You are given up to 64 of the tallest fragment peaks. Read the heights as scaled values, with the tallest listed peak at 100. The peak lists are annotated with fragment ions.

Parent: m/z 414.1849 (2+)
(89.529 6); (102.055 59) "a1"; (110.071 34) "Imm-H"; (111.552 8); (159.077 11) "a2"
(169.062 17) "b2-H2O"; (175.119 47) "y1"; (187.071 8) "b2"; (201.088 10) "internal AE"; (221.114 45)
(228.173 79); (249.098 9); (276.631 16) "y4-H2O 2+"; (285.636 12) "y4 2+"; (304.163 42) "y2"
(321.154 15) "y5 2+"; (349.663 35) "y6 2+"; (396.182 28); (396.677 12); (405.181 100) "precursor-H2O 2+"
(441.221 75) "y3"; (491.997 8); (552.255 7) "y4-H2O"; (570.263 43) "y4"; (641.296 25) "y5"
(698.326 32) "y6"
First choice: EGAEHER (confidence 99%)
Calculated mass: 826.3569 Da
Mass error: -2.0 ppm
Bonds covered: 6 of 6
Stretches of unproven order: none

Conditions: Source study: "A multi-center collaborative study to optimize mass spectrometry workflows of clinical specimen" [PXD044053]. Sample source (organism): Homo sapiens. Protease for the digest: trypsin. Method used for fragmentation: HCD.